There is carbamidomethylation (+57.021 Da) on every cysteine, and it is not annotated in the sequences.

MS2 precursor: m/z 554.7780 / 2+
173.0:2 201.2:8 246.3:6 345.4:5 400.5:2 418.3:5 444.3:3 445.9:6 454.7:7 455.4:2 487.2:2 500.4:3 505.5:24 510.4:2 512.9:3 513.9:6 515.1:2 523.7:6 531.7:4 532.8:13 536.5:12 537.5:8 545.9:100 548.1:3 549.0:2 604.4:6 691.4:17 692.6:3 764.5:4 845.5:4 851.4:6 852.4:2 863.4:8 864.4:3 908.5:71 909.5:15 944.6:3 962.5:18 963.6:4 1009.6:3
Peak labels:
- p-H2O^2, 545.9
- y8, 908.5
- y9^2 or b5, 505.5
- b9, 962.5
- y6, 691.4
- y8+i, 909.5
- b8, 863.4
- b2, 201.2
- y8^2, 454.7
- y2, 246.3
- y5, 604.4
- y7, 851.4
- b4, 418.3
- y3, 345.4
- b9+i, 963.6
- b8-H2O, 845.5
- b7, 764.5
- b8+i, 864.4
- y9, 1009.6
- y6+i, 692.6
- b9-H2O, 944.6
- y4, 444.3
- y7+i, 852.4
- b5-H2O, 487.2
Match: VTGCSCVVVK
Estimated confidence: 99%
Competing matches: -
Modified residues: only the fixed ones
Formula: C45H81N13O15S2
Monoisotopic mass: 1107.5417 Da
Bonds covered: 9 of 9
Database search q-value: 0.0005
Neutral mass: 1107.541 Da
Order not shown by the fragments: none

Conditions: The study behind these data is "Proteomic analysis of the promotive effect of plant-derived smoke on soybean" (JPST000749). Digestion enzyme: trypsin. The experiment used LTQ Orbitrap as its mass spectrometer. Fragments were measured at unit resolution, so match them within 0.5 m/z.